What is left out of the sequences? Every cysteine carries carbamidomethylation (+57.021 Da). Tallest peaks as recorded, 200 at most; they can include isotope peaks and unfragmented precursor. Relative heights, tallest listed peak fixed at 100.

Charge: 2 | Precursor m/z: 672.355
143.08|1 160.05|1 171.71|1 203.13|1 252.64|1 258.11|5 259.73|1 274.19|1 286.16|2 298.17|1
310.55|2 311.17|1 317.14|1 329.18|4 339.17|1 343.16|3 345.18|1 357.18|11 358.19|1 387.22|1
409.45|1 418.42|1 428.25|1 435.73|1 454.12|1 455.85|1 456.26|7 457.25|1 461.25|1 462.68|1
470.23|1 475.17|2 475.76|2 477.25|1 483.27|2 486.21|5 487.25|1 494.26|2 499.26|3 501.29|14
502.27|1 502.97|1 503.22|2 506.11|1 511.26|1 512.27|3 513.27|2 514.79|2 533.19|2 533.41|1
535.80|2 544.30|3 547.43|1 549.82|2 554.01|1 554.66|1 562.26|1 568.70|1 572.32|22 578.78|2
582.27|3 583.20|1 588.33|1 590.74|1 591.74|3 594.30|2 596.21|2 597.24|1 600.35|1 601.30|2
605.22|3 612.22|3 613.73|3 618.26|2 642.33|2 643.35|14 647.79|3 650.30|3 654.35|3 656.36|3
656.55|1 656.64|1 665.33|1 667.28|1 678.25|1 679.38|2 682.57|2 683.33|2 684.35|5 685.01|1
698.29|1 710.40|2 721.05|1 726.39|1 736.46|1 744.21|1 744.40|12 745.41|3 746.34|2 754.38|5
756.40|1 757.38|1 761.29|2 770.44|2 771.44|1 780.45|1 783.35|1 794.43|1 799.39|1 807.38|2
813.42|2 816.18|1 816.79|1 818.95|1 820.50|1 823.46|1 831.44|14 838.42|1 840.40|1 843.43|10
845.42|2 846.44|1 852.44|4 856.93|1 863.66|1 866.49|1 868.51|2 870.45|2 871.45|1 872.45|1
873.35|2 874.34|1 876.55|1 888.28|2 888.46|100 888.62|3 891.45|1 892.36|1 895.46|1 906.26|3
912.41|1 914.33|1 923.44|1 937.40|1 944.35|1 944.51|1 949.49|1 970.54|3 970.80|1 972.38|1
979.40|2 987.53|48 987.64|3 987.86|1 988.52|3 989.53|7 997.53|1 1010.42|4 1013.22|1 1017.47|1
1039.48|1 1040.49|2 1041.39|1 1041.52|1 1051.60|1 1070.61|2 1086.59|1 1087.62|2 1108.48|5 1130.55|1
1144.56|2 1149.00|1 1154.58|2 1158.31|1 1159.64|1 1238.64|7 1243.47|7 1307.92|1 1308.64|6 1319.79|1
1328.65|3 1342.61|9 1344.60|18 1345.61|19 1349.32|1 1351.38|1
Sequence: ADAVVGSTAAPTQR (confidence 0.99)
PTMs: none
Calculated monoisotopic mass: 1342.6841 Da
Bond coverage: 9 of 13
Precursor neutral mass: 1342.695 Da
Assigned peaks: y4 = 501.29; y5 = 572.32; y6 = 643.35; y7 = 744.40; y8 = 831.44; y9 = 888.46; y10 = 987.53; y10^2 = 494.26; y11 = 1086.59; b3 = 258.11; b4 = 357.18; b10 = 843.43; b12 = 1041.52; y2-17 = 286.16; y4-18 = 483.27; y7-18 = 726.39; y8-18 = 813.42; y9-18 = 870.45; y9-18^2 = 435.73; b4-18 = 339.17; b8-18 = 683.33; b9-18 = 754.38; a4 = 329.18; int AA = 143.08; int VGST = 345.18; b4 13C = 358.19; y7 13C = 745.41; y9-18 13C = 871.45

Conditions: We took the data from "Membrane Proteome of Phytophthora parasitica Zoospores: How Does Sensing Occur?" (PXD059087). Species of origin: Phytophthora nicotianae. Sample conditions: material: zoospore flagella membrane fraction; time: zoospore stage; medium: V8 liquid medium, then 2% water agar for 7 days, zoospores released in water; extract: membrane-enriched (Mem-PER), SDS-PAGE gel band in-gel tryptic digest. enzyme=trypsin. The mass spectrometer used for acquisition was timsTOF Pro.